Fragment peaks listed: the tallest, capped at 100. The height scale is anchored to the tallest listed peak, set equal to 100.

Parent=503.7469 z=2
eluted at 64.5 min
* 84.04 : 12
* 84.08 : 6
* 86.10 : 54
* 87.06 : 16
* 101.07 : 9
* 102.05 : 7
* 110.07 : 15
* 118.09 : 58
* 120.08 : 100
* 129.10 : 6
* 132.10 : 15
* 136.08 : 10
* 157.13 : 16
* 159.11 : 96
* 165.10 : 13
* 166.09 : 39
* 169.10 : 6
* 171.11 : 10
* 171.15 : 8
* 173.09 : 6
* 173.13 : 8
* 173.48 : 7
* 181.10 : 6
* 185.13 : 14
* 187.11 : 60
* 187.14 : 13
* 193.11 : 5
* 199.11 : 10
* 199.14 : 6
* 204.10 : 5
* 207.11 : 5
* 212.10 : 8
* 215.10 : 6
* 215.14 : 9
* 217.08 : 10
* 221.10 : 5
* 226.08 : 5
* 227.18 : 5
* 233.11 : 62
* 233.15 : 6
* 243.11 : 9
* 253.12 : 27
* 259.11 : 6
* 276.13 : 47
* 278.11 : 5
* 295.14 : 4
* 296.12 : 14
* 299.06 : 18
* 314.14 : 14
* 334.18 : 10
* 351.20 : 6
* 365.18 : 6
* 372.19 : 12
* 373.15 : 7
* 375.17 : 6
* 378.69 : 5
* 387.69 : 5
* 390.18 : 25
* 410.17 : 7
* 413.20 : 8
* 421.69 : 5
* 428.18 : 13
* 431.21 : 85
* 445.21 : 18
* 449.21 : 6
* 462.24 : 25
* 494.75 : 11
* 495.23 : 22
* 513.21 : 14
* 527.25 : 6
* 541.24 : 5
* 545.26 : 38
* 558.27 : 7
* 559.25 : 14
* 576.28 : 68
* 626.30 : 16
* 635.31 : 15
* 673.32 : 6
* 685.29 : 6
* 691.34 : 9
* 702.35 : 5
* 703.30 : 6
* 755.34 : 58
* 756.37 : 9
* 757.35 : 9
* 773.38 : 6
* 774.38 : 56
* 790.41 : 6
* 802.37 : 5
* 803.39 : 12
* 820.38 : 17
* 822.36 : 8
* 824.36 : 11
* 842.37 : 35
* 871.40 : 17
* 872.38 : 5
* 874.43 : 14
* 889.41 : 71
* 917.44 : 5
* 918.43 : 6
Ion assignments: imm. Q-NH3 = 84.04, imm. N = 87.06, imm. Q = 101.07, y1 = 118.09, imm. F = 120.08, a2 = 159.11, b2-H2O = 169.10, int(PT-CO) = 171.11, int(PT-H2O) = 181.10, b2 = 187.11, int(PT) = 199.11, int(NP) = 212.10, y2-H2O = 215.10, int(TD) = 217.08, y2 = 233.11, int(QN) = 243.11, int(FQ) = 276.13, int(PTD-H2O) = 296.12, int(PTD) = 314.14, b3 = 334.18, int(FQN) = 390.18, y4-H2O = 413.20, int(NPTD) = 428.18, y4 = 431.21, b4-NH3 = 445.21, b4 = 462.24, prec-H2O^2 = 494.75, y5-H2O = 527.25, y5 = 545.26, b5-H2O = 558.27, b5-NH3 = 559.25, b5 = 576.28, b7-H2O = 756.37, b7-NH3 = 757.35, b7 = 774.38, y7-H2O = 802.37, y7 = 820.38, b8-H2O = 871.40, b8-NH3 = 872.38, b8 = 889.41
Matches:
* SVFQNPTDV - very high
Chemical formula: C44H67N11O16
Calculated mass: 1005.4767 Da
Protein: Serine/threonine-protein kinase B-raf (BRAF, P15056)
Protein positions: 136-144
Organism: Homo sapiens
Observed mass: 1005.479 Da
Order not fixed by the main ion series: S1-V2, P6-T7
Likely interfering peptide: ALFSDTPANA (2+, m/z 503.75): b2 = 185.13, y2 = 204.10, y4 = 372.19, b6 = 635.31, y8 = 822.36, b9 = 917.44

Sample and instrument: The origin of the sample is Homo sapiens. Experimental condition: run type: fraction series; strain: SK-N-MC expressing HLA-A*02:01; material: cells; health: Ewing sarcoma; treatment: untreated; extract: HLA class I peptides (bb7.2 immunoprecipitation); fraction: 7. Which protease was used? None; the peptides were measured undigested. Instrument of acquisition: Orbitrap Fusion.